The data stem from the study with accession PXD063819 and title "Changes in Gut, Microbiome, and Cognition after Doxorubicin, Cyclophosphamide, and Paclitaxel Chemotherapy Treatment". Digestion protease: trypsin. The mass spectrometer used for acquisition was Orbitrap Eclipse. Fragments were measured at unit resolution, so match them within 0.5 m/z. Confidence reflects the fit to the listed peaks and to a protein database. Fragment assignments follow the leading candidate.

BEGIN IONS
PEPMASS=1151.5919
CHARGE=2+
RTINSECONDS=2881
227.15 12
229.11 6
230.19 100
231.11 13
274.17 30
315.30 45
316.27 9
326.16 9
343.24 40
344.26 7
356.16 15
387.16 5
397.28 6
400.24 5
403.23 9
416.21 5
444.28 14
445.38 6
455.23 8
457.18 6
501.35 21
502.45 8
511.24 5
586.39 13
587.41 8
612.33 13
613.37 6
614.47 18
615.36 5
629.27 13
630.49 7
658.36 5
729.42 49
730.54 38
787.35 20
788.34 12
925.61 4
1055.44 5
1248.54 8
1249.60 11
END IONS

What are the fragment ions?
- y2 +VR, 274.17
- y3 +E, 403.23
- y5 +PE, 629.27
- y7 +GT, 787.35
- y11, 1248.54
- b1 +[+229.1629]-I, 343.24
- b2 +T, 444.28
- b3 +G, 501.35
- b4 +L, 614.47
- b5 +D, 729.42
- b7 +PV, 925.61
- y5-17, 612.33
- a1, 315.30
- a2, 416.21
- a4, 586.39
- b2 isotope, 445.38
- b3 isotope, 502.45
- y5-17 isotope, 613.37
- b4 isotope, 615.36
- y7 isotope, 788.34

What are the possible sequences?
1) [+229.1629]-ITGLDPVEANFEGTPEEVR (99%)

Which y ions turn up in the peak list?
y2, y3, y5, y7 and y11.

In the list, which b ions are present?
b1, b2, b3, b4, b5 and b7.